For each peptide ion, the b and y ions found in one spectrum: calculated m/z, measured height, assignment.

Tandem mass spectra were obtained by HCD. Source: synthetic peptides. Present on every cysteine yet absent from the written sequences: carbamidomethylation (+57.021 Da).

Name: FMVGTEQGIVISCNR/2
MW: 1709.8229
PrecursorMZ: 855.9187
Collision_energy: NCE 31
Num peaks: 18
175.119 10 y1
279.116 70 b2
289.162 4 y2
378.185 5 b3
449.193 9 y3
536.225 80 y4
649.309 65 y5
667.330 3 y12 2+
716.864 3 y13 2+
748.377 82 y6
850.376 3 b8
861.461 21 y7
918.483 100 y8
1046.541 64 y9
1175.584 42 y10
1276.631 21 y11
1333.653 82 y12
1432.721 29 y13

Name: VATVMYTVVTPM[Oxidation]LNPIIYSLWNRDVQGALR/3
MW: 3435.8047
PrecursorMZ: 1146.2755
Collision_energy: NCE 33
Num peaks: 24
171.113 13 b2
175.119 24 y1
272.160 40 b3
288.203 2 y2
371.229 19 b4
502.269 16 b5
544.320 5 y5
643.389 36 y6
665.333 10 b6
766.380 8 b7
845.955 3 y14 2+
865.449 6 b8
951.023 12 y16 2+
1008.045 6 y17 2+
1064.587 5 y18 2+
1065.565 6 b10
1138.104 4 y19 2+
1186.631 100 y20 2+
1237.155 70 y21 2+
1286.689 94 y22 2+
1336.223 29 y23 2+
1386.747 37 y24 2+
1468.279 26 y25 2+
1533.799 11 y26 2+

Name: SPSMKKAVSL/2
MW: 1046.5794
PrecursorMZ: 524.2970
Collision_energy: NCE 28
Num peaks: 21
132.102 22 y1
185.092 48 b2
219.134 95 y2
272.124 17 b3
318.202 3 y3
365.699 4 b7 2+
388.739 2 y7 2+
403.165 5 b4
415.234 49 b8 2+
432.255 37 y8 2+
458.750 33 b9 2+
480.781 100 y9 2+
517.334 19 y5
531.260 9 b5
659.354 11 b6
730.392 28 b7
776.470 26 y7
829.460 58 b8
863.502 55 y8
916.492 5 b9
960.555 3 y9

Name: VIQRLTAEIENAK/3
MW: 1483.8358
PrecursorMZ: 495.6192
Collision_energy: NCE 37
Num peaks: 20
147.113 89 y1
213.160 39 b2
218.150 59 y2
249.163 7 b4 2+
332.193 52 y3
356.229 14 b6 2+
461.235 42 y4
497.319 18 b4
572.820 12 y10 2+
574.320 43 y5
610.404 8 b5
636.849 100 y11 2+
693.391 50 y12 2+
703.362 20 y6
711.451 9 b6
774.399 18 y7
782.488 8 b7
875.447 8 y8
911.531 16 b8
988.531 7 y9

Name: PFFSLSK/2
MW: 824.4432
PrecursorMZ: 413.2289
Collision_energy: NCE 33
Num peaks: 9
147.113 32 y1
234.145 80 y2
245.128 40 b2
347.229 26 y3
392.197 10 b3
434.261 42 y4
479.229 13 b4
581.329 93 y5
728.398 100 y6